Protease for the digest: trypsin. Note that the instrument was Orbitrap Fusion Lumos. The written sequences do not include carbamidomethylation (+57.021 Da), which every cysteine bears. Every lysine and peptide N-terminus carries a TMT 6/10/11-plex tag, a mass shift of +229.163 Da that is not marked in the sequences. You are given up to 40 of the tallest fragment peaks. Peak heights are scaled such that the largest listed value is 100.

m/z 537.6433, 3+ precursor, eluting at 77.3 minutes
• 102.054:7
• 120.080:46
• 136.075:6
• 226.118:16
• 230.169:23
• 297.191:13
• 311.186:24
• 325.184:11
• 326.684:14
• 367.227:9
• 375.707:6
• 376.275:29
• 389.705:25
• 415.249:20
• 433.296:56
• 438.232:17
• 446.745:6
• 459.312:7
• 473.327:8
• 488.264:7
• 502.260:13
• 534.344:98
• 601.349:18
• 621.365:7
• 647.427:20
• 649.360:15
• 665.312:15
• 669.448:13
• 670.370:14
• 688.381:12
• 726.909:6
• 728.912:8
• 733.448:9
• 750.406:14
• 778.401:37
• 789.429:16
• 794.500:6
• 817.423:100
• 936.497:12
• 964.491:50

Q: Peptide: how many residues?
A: Residue count: 12.

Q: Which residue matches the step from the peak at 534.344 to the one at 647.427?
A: A residue mass of 113.084, that of leucine or isoleucine (L/I), matches the observed gap of 113.083.

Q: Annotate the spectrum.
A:
mz,ion
376.275,y1
433.296,y2
534.344,y3
647.427,y4
794.500,y5
601.349,b5
688.381,b6
817.423,b7
964.491,b8
670.370,b6-H2O
789.429,a7
936.497,a8
102.054,imm E
120.080,imm F
230.169,intact tag

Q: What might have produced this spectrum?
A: {"VGGGTSEFITGK": 0.99}